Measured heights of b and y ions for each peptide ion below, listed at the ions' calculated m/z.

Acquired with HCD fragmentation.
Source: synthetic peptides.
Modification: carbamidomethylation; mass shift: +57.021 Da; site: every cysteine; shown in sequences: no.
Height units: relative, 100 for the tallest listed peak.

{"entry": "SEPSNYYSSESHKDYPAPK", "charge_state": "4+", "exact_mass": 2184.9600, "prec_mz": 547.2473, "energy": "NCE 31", "peaks": [[1345.638,4,"y12"],[1042.532,4,"y9"],[955.500,4,"y8"],[936.924,17,"y16²⁺"],[893.408,12,"y15²⁺"],[836.386,10,"y14²⁺"],[818.441,8,"y7"],[754.854,40,"y13²⁺"],[678.273,19,"b6"],[673.323,100,"y12²⁺"],[657.302,58,"y17³⁺"],[629.807,23,"y11²⁺"],[624.951,2,"y16³⁺"],[586.291,6,"y10²⁺"],[575.319,17,"y5"],[521.769,13,"y9²⁺"],[515.210,10,"b5"],[478.253,6,"y8²⁺"],[449.218,8,"y12³⁺"],[412.255,10,"y4"],[315.203,4,"y3"],[244.166,58,"y2"],[217.082,52,"b2"],[147.113,17,"y1"]]}

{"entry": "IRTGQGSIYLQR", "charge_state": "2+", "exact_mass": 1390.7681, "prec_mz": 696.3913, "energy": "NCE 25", "peaks": [[1217.664,81,"b11"],[1122.590,85,"y10"],[1089.605,36,"b10"],[1021.543,38,"y9"],[976.521,35,"b9"],[836.462,17,"y7"],[813.458,35,"b8"],[779.441,12,"y6"],[579.325,23,"y4"],[416.262,12,"y3"],[303.178,10,"y2"],[270.192,36,"b2"],[175.119,100,"y1"]]}

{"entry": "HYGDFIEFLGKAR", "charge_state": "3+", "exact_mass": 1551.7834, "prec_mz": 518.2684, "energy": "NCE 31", "peaks": [[1009.441,14,"b8"],[933.552,3,"y8"],[862.373,41,"b7"],[820.468,37,"y7"],[733.330,29,"b6"],[708.370,13,"y12²⁺"],[691.425,45,"y6"],[626.838,16,"y11²⁺"],[620.246,64,"b5"],[598.327,2,"y10²⁺"],[544.357,51,"y5"],[540.814,4,"y9²⁺"],[505.224,2,"b8²⁺"],[473.178,15,"b4"],[467.279,3,"y8²⁺"],[431.690,6,"b7²⁺"],[431.272,100,"y4"],[410.737,8,"y7²⁺"],[374.251,7,"y3"],[367.169,5,"b6²⁺"],[346.216,17,"y6²⁺"],[301.130,17,"b2"],[272.682,14,"y5²⁺"],[246.156,7,"y2"],[216.140,5,"y4²⁺"],[175.119,8,"y1"]]}

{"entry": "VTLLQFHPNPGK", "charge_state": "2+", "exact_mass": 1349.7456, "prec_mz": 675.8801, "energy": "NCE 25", "peaks": [[1150.637,11,"y10"],[1050.573,100,"b9"],[1037.553,24,"y9"],[924.469,35,"y8"],[839.477,33,"b7"],[796.410,26,"y7"],[702.419,4,"b6"],[649.342,22,"y6"],[626.346,24,"y11²⁺"],[575.822,42,"y10²⁺"],[555.350,4,"b5"],[525.790,3,"b9²⁺"],[519.280,19,"y9²⁺"],[512.283,47,"y5"],[462.738,3,"y8²⁺"],[427.292,10,"b4"],[415.230,4,"y4"],[314.207,4,"b3"],[301.187,37,"y3"],[201.123,14,"b2"],[147.113,2,"y1"]]}